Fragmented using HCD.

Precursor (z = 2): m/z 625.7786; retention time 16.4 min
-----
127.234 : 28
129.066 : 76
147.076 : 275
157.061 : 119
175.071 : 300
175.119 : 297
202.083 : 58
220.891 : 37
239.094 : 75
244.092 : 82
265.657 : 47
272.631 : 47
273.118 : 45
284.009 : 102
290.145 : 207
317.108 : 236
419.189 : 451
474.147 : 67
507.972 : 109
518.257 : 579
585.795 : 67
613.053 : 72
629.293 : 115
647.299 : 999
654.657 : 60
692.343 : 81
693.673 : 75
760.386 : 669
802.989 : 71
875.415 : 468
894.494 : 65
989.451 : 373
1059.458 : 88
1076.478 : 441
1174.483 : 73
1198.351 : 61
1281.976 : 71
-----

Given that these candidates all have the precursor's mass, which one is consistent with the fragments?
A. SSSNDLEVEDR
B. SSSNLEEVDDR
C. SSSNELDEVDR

A. Matching b and y ions: 10 for A, 6 for B and 7 for C.

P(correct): 99%
Ions assigned:
647.30	y5
760.39	y6
518.26	y4
875.42	y7
419.19	y3
1076.48	y9
989.45	y8
175.07	b2
175.12	y1
147.08	a2
317.11	internal SND
290.15	y2
157.06	b2-H2O
629.29	y5-H2O
1059.46	y9-NH3
244.09	b3-H2O
474.15	b5-NH3
202.08	internal SN
273.12	y2-NH3